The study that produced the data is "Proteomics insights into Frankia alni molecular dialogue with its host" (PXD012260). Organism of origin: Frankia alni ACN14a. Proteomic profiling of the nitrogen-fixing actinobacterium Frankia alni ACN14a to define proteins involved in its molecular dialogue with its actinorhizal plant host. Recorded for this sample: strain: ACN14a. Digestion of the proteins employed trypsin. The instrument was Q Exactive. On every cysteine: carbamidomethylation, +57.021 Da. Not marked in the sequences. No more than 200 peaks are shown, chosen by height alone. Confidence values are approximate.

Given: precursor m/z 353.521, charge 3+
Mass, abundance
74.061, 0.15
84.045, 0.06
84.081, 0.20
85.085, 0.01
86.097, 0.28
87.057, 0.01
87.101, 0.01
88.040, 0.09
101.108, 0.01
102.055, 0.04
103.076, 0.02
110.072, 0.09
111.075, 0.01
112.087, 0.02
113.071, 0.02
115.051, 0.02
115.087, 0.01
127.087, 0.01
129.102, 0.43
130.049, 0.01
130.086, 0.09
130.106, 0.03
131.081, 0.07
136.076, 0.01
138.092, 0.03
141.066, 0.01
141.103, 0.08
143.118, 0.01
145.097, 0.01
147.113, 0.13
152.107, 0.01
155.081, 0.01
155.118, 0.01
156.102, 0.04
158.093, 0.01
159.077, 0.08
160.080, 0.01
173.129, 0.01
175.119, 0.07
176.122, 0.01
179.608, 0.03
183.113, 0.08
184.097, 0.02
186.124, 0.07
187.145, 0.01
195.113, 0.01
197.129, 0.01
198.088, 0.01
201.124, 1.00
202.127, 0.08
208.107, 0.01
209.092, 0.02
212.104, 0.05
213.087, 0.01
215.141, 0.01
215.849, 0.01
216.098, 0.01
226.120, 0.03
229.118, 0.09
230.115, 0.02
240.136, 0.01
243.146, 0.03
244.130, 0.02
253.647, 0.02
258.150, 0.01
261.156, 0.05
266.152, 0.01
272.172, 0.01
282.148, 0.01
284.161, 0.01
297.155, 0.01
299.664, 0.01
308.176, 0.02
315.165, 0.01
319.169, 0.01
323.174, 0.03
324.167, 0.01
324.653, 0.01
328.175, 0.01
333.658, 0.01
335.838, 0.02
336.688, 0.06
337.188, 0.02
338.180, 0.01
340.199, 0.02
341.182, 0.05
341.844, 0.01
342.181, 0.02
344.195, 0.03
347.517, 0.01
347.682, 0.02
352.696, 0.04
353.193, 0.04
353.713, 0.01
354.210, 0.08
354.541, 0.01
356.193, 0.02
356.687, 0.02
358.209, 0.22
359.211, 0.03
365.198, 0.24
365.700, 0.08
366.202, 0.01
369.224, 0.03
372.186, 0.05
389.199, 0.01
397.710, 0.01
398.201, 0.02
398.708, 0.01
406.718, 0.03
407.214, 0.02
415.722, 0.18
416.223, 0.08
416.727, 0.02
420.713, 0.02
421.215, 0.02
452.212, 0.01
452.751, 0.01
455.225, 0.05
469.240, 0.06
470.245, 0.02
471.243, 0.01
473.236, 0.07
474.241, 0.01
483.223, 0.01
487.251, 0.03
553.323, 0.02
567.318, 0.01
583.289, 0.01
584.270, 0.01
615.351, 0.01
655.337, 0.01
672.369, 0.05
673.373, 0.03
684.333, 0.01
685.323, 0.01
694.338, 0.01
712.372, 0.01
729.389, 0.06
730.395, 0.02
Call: DLTGGKEPNK
Conf.: almost certain
Molecular formula: C44H75N13O17
Matched intensity: 77%
Protein: Chaperone protein DnaK (dnaK, Q0RBC4)
Position in protein: 327-336
Observed mass: 1057.541 Da
Stretches of unproven order: D1-L2
Fragment annotation:
201.124	a2
129.102	y1-H2O
86.097	immonium L/I
365.198	y7 2+
358.209	y3
84.081	immonium K-NH3
415.722	y8 2+
74.061	y1 2+
147.113	y1
229.118	b2
130.086	y1-NH3
88.040	a1
159.077	internal-TG
202.127	a2 M+1
416.223	y8 2+ M+1
365.700	y7 2+ M+1
131.081	y2 2+
186.124	internal-GK
336.688	y6 2+
469.240	y4-H2O
729.389	y7
84.045	immonium E-H2O
261.156	y2
672.369	y6
341.182	y3-NH3
212.104	internal-PN
372.186	internal-GGKE
102.055	immonium E
344.195	internal-TGGK
406.718	y8-H2O 2+
487.251	y4
359.211	y3 M+1
130.106	y1-H2O M+1
243.146	y2-H2O
673.373	y6 M+1
179.608	y3 2+
244.130	y4 2+
470.245	y4-H2O M+1
115.051	internal-GG
337.188	y6 2+ M+1
340.199	y3-H2O
730.395	y7 M+1
342.181	y3-NH3 M+1
356.687	y7-NH3 2+
356.193	y7-H2O 2+
416.727	y8 2+ M+2
308.176	y5 2+
87.057	immonium N
141.066	internal-TG-H2O
101.108	immonium K
187.145	internal-LT-CO
347.517	precursor-H2O 3+
366.202	y7 2+ M+2
615.351	y5
328.175	y6-NH3 2+
655.337	y6-NH3
297.155	internal-GKE-H2O
216.098	internal-TGG
197.129	internal-LT-H2O
315.165	internal-GKE
215.141	internal-LT
198.088	internal-TGG-H2O
299.664	y5-NH3 2+
85.085	immonium K-NH3 M+1
160.080	internal-TG M+1
87.101	immonium L/I M+1